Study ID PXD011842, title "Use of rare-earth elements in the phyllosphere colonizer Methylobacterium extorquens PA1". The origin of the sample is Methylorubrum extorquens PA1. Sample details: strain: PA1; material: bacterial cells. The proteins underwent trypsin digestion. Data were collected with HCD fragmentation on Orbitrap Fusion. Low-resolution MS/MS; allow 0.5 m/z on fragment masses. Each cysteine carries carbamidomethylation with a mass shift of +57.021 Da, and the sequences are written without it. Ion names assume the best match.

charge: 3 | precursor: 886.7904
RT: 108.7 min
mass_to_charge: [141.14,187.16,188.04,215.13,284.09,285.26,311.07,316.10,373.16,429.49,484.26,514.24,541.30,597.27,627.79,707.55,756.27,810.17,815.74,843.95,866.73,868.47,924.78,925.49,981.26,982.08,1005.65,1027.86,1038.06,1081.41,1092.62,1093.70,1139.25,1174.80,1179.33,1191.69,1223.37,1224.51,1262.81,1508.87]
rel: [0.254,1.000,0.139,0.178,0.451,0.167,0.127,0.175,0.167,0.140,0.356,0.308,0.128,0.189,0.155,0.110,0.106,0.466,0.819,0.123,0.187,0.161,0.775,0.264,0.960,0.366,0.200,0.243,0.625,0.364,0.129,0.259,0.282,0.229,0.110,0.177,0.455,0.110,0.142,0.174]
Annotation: y8 (1005.65), y9 (1092.62), y10 (1191.69), y11 (1262.81), y16++ (924.78), y17++ (981.26), y19++ (1081.41), y22+++ (815.74), b2 (215.13), a2 (187.16), a3 (284.09)
Top hit: TLPADSLILDLEDAVSMEEKELAR 90%
Cleavages seen: 8 of 23; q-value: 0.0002; Source protein: CoA ester lyase (BK022_19255, A0A1S1P2F1); Species: Methylorubrum extorquens; Observed mass: 2657.349 Da; Order taken from the database: T1-L2, P3-D5, S6-L7, L9-D13, M17-R24